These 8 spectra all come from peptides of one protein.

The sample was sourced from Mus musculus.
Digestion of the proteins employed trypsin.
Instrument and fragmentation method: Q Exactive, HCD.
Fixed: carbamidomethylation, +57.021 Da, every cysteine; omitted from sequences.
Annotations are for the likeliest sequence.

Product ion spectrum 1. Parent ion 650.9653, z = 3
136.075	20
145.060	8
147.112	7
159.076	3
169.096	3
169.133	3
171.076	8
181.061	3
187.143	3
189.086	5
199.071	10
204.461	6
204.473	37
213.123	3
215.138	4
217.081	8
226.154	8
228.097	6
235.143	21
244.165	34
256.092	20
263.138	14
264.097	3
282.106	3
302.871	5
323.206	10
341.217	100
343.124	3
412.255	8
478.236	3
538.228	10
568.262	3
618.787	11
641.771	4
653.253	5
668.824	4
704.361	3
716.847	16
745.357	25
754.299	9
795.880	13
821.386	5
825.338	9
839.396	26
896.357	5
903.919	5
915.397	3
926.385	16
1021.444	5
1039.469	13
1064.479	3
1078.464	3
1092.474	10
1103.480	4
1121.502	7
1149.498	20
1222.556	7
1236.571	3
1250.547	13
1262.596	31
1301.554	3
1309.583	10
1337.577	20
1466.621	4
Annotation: 147.112: y1; 244.165: y2; 341.217: y3; 412.255: y4; 704.361: y6; 568.262: y9++; 1236.571: y10; 618.787: y10++; 716.847: y12++; 745.357: y13++; 795.880: y14++; 839.396: y15++; 903.919: y16++; 145.060: b2; 226.154: y2-H2O; 323.206: y3-H2O; 256.092: b3-H2O; 343.124: b4-H2O; 159.076: int. TG; 169.096: int. AP; 171.076: int. ST-H2O; 189.086: int. ST; 199.071: int. SE-H2O; 217.081: int. SE; 136.075: Imm-Y
Possible sequences: {"GSESTGPVTCRDEYAPPK": "99%"}

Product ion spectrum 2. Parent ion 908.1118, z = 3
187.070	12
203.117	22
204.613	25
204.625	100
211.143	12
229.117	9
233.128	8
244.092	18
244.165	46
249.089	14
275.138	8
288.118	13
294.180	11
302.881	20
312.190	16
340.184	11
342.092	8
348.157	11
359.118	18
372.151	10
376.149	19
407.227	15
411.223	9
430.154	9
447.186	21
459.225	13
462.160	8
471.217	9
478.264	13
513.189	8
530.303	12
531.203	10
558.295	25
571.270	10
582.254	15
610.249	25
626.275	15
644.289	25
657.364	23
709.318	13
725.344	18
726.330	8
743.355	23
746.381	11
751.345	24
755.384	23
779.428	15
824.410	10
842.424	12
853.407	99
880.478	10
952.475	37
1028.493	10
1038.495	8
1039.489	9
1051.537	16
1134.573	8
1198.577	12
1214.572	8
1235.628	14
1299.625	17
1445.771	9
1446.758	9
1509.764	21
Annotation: 244.165: y2; 407.227: y3; 478.264: y4; 853.407: y7; 952.475: y8; 1051.537: y9; 1198.577: y10; 1299.625: y11; 1509.764: y13; 755.384: y13++; 288.118: b3; 531.203: b5; 644.289: b6; 743.355: b7; 842.424: b8; 1028.493: b10; 1134.573: y10-CH4SO; 1235.628: y11-CH4SO; 1445.771: y13-CH4SO; 746.381: y13-H2O++; 513.189: b5-H2O; 626.275: b6-H2O; 725.344: b7-H2O; 726.330: b7-NH3; 824.410: b8-H2O; 187.070: int. AD; 211.143: int. PL; 229.117: int. DL; 244.092: int. DQ; 249.089: int. TM[+15.9949]; 294.180: int. PLT-H2O; 312.190: int. PLT; 348.157: int. TM[+15.9949]V; 359.118: int. DQD; 372.151: int. DAGQ; 376.149: int. PYD; 430.154: int. ADQD; 447.186: int. PYDA; 459.225: int. PLTM[+15.9949]; 558.295: int. PLTM[+15.9949]V; 610.249: int. PYDAY; 657.364: int. PLTM[+15.9949]VV
Possible sequences: {"TADQDLVVDAGQPLTM[+15.9949]VVPYDAYPK": "99%"}

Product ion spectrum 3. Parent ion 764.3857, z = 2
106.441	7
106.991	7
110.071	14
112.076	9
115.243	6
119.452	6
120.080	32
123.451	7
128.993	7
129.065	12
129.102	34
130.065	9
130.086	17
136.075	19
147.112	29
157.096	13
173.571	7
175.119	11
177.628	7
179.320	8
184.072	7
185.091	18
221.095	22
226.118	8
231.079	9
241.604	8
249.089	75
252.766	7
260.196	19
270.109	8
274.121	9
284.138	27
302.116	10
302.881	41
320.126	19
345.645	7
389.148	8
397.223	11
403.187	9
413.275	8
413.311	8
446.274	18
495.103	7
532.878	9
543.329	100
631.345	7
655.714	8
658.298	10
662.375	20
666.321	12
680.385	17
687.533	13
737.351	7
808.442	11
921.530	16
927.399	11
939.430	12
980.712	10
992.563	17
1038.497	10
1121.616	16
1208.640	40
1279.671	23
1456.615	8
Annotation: 147.112: y1; 260.196: y2; 446.274: y3; 543.329: y4; 680.385: y5; 808.442: y6; 921.530: y7; 992.563: y8; 1121.616: y9; 1208.640: y10; 1279.671: y11; 249.089: b2; 320.126: b3; 129.102: y1-H2O; 130.086: y1-NH3; 185.091: b2-CH4SO; 231.079: b2-H2O; 302.116: b3-H2O; 389.148: b4-H2O; 221.095: a2; 284.138: int. PW; 397.223: int. PWL; 110.071: Imm-H
Possible sequences: {"M[+15.9949]TASEALQHPWLK": "99%"}

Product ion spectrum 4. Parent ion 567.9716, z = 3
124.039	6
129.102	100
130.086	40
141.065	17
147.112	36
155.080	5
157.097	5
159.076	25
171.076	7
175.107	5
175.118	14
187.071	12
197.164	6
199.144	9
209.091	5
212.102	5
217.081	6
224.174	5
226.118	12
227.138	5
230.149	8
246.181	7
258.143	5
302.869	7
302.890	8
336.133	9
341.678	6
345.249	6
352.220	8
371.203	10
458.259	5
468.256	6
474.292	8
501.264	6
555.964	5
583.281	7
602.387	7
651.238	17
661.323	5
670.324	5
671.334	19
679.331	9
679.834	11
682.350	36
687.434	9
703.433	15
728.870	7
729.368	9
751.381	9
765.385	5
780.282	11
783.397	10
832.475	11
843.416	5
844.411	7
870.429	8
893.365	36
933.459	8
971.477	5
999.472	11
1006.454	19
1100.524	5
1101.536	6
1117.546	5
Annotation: 147.112: y1; 246.181: y2; 345.249: y3; 474.292: y4; 602.387: y5; 703.433: y6; 352.220: y6++; 832.475: y7; 371.203: b3; 468.256: b4; 682.350: b6; 341.678: b6++; 783.397: b7; 870.429: b8; 999.472: b9; 1100.524: b10; 679.331: b12++; 728.870: b13++; 129.102: y1-H2O; 130.086: y1-NH3; 226.118: b4-NH3++; 765.385: b7-H2O; 670.324: b12-H2O++; 971.477: a9; 458.259: int. TKEV; 679.834: b12++ isotope; 729.368: b13++ isotope; 1101.536: b10 isotope
Possible sequences: {"VDRPVDTSETKEVVK": "99%"}

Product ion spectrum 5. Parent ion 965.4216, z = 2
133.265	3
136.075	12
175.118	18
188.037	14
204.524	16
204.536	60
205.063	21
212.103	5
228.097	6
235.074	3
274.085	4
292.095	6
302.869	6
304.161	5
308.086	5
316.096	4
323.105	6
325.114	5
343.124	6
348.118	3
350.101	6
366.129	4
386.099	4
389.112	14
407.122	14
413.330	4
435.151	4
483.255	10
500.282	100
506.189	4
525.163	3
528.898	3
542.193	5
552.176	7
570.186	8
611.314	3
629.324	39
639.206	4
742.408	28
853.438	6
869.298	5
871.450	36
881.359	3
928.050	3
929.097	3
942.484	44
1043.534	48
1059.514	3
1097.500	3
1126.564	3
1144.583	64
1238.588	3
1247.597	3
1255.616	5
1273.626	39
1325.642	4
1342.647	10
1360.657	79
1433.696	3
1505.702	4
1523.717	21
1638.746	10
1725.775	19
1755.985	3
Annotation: 175.118: y1; 304.161: y2; 500.282: y4; 629.324: y5; 742.408: y6; 871.450: y7; 942.484: y8; 1043.534: y9; 1144.583: y10; 1273.626: y11; 1360.657: y12; 1523.717: y13; 1638.746: y14; 1725.775: y15; 205.063: b2; 292.095: b3; 407.122: b4; 570.186: b5; 483.255: y4-NH3; 611.314: y5-H2O; 853.438: y7-H2O; 1126.564: y10-H2O; 1255.616: y11-H2O; 1342.647: y12-H2O; 1505.702: y13-H2O; 228.097: b3-CH4SO; 274.085: b3-H2O; 343.124: b4-CH4SO; 389.112: b4-H2O; 506.189: b5-CH4SO; 552.176: b5-H2O; 639.206: b6-H2O; 869.298: b8-H2O; 542.193: a5; 235.074: int. M[+15.9949]S; 348.118: int. SDY-H2O; 350.101: int. M[+15.9949]SD; 366.129: int. SDY; 136.075: Imm-Y
Possible sequences: {"GM[+15.9949]SDYSETTAEIEPVER": "99%"}

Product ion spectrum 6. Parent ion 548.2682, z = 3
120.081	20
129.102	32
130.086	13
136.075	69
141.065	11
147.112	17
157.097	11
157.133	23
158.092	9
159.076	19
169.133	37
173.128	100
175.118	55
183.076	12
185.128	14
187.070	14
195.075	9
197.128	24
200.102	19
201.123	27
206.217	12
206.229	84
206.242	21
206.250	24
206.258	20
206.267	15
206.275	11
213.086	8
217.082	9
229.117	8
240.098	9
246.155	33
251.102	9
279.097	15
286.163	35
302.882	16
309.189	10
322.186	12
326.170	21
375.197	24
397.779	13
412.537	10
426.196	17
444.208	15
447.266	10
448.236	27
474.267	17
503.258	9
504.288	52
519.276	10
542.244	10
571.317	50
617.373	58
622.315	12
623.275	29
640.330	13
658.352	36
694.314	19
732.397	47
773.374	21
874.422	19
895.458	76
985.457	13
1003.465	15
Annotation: 175.118: y1; 246.155: y2; 375.197: y3; 474.267: y4; 571.317: y5; 286.163: y5++; 658.352: y6; 773.374: y7; 874.422: y8; 1003.465: y9; 157.097: b2; 444.208: b5; 640.330: b7; 158.092: y1-NH3; 426.196: b5-H2O; 622.315: b7-H2O; 129.102: a2; 326.170: int. EPV; 542.244: int. PVETD
Possible sequences: {"VGTGEPVETDSPVEAR": "99%"}

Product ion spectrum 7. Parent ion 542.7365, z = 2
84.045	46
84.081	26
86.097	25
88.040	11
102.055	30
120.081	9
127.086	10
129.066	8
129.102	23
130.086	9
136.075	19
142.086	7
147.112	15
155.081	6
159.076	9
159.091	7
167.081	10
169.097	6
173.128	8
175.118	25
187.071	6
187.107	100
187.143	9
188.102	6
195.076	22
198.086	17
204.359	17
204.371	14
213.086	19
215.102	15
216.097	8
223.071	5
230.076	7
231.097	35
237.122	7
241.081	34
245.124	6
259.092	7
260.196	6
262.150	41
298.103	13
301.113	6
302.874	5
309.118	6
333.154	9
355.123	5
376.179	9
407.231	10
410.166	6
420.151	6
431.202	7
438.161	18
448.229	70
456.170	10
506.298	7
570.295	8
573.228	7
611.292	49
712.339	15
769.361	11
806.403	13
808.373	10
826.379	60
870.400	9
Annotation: 175.118: y1; 262.150: y2; 448.229: y3; 611.292: y4; 712.339: y5; 769.361: y6; 826.379: y7; 259.092: b2; 245.124: y2-NH3; 431.202: y3-NH3; 376.179: y6-H2O++; 808.373: y7-H2O; 241.081: b2-H2O; 298.103: b3-H2O; 355.123: b4-H2O; 456.170: b5-H2O; 102.055: a1; 231.097: a2; 159.076: int. GT; 187.071: int. EG; 198.086: int. GGT-H2O; 216.097: int. GGT; 84.045: Imm-E-H2O; 136.075: Imm-Y; 159.091: Imm-W
Possible sequences: {"EEGGTYWSR": "99%"}

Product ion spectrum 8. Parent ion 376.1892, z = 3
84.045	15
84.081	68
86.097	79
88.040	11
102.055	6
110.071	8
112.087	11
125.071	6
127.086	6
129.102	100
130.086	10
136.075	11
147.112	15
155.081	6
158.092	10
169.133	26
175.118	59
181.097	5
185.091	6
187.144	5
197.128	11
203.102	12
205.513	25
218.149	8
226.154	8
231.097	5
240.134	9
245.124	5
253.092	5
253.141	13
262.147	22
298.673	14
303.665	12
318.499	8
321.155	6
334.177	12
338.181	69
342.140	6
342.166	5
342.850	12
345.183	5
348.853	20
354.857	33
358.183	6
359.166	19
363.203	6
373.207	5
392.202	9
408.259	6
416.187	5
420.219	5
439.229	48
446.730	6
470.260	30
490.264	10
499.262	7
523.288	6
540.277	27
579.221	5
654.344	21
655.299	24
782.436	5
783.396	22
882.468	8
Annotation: 175.118: y1; 338.181: y2; 439.229: y3; 540.277: y4; 655.299: y5; 783.396: y6; 392.202: y6++; 882.468: y7; 490.264: y8++; 158.092: y1-NH3; 321.155: y2-NH3; 181.097: b2-CH4SO; 408.259: b4-CH4SO; 523.288: b5-CH4SO; 354.857: precursor-CH4SO+++; 84.081: Imm-K-NH3; 88.040: Imm-D; 112.087: Imm-R-NH3; 136.075: Imm-Y
Possible sequences: {"M[+15.9949]PVKDTTYR": "99%"}

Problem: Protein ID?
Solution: Titin (Ttn, A2ASS6).